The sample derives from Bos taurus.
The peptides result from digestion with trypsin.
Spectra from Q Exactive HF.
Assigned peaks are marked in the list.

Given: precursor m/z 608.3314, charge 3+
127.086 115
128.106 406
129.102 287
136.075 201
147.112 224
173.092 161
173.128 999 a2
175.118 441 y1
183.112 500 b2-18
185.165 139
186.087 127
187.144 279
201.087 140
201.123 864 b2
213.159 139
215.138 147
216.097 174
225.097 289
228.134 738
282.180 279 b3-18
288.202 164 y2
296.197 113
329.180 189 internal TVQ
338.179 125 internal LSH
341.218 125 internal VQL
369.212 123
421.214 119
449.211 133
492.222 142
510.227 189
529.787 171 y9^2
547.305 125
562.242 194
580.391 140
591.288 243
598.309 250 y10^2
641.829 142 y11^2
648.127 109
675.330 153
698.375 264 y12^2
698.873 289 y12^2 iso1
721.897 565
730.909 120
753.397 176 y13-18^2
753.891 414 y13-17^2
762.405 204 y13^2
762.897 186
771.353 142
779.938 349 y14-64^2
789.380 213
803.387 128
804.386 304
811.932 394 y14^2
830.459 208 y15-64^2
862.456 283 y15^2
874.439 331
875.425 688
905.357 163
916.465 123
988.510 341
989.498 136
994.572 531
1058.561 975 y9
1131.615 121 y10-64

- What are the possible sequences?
  VTVQLSHPADM[Oxidation]QLVLR 99%

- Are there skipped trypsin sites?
  It has none.